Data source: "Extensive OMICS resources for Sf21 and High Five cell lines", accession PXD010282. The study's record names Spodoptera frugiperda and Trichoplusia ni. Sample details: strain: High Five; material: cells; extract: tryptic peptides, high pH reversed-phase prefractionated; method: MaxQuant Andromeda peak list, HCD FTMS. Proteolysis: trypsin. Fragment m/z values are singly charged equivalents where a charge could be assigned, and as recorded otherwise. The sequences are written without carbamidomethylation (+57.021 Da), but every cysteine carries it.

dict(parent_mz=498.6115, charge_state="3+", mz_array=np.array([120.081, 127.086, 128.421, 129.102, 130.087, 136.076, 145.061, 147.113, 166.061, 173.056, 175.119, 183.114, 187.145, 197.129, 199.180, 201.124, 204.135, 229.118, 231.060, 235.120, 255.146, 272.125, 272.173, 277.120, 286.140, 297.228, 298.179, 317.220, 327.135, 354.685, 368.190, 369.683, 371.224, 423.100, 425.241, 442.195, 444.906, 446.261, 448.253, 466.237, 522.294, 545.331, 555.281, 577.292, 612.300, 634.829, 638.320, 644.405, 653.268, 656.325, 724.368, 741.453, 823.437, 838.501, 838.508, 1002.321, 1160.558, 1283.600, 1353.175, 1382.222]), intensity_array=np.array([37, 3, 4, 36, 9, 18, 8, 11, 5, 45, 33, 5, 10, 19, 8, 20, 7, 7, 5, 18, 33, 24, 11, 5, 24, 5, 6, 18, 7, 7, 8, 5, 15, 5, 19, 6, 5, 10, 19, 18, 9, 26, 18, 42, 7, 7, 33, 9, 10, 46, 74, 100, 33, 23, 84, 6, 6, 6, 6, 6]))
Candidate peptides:
  DDKPVTPPVVEIGK - 99%
Mods: none
Theoretical neutral mass: 1492.8137 Da
Error: -0.7 ppm
Backbone bonds with an ion: 10 of 13
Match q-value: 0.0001
Organism: Trichoplusia ni
Observed mass: 1492.813 Da
Annotation:
y1-H2O	129.102
y1-NH3	130.087
y1	147.113
y2	204.135
b2	231.060
int PVT	298.179
y3	317.220
b7-H2O++	368.190
y7++	371.224
int PVVE	425.241
y4	446.261
int PPVVE	522.294
y5	545.331
b5	555.281
b6-H2O	638.320
y6	644.405
b6	656.325
y7	741.453
y8	838.501